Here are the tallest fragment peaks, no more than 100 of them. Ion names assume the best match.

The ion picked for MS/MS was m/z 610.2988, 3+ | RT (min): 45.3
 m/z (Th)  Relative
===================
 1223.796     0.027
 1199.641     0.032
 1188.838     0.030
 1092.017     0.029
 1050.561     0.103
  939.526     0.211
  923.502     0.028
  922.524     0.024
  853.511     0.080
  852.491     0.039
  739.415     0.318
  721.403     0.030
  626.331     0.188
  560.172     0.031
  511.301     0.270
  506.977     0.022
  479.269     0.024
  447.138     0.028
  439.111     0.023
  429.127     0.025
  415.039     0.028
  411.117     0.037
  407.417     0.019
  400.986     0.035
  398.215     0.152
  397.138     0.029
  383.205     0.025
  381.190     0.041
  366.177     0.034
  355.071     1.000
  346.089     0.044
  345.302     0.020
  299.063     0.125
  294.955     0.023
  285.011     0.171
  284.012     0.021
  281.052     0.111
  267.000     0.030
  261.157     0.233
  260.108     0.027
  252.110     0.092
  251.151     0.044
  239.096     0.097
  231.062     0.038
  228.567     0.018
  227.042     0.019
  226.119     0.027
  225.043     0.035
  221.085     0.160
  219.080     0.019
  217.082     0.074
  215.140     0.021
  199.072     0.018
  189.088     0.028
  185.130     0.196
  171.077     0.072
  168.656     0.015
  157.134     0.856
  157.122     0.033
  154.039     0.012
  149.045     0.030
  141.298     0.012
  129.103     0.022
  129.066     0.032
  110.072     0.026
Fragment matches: 261.157 -> y2; 398.215 -> y3; 511.301 -> y4; 626.331 -> y5; 739.415 -> y6; 852.491 -> y7; 939.526 -> y8; 185.130 -> b2; 129.103 -> y1-H2O; 381.190 -> y3-NH3; 721.403 -> y6-H2O; 1050.561 -> y9-NH3; 157.134 -> a2; 189.088 -> internal TD-CO; 199.072 -> internal TD-H2O; 215.140 -> internal IT; 217.082 -> internal TD; 231.062 -> internal DN(+0.98); 251.151 -> internal LH; 252.110 -> internal HN; 260.108 -> internal MQ; 346.089 -> internal DN(+0.98)D; 366.177 -> internal DLH; 447.138 -> internal TDN(+0.98)D; 110.072 -> immonium H
Peptide call: AITDN(+0.98)DMQSILDLHNK
How sure: 0.70
Runners-up: AITDNDMQ(+0.98)SILDLHNK (prob. 0.25)
Positional isomers that this scan does not fully resolve.
Protein: Cysteine-rich secretory protein LCCL domain-containing 1 (CRISPLD1, Q9H336)
Neutral mass: 1827.875 Da

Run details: Species: Homo sapiens. Proteins were digested with trypsin. MS2 fragmentation method: HCD.